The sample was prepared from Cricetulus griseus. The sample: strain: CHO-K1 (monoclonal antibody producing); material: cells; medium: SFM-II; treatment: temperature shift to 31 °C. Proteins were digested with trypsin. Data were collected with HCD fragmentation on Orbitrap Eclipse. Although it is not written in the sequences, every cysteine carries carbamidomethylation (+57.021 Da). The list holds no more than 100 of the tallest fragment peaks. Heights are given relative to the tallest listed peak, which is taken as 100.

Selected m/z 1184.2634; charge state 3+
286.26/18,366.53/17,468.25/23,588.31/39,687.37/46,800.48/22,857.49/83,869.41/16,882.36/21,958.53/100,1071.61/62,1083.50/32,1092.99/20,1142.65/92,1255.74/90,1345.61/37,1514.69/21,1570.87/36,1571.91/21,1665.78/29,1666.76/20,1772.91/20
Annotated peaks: 588.31 = y5, 687.37 = y6, 857.49 = y8, 958.53 = y9, 1071.61 = y10, 1142.65 = y11, 1255.74 = y12, 1570.87 = y15, 1345.61 = b11, 1083.50 = b19-NH3++
Leading candidate: MMDEFEVNIHVPAPELQSDIIAITGLVANLDR
Estimated probability: 90%
PTMs: none | Molecular formula: C156H252N40O50S2 | Bond coverage: 9 of 31 | From protein: Vigilin (Hdlbp, G3H4V0) | Residues: 998-1029 | Taxon: Cricetulus griseus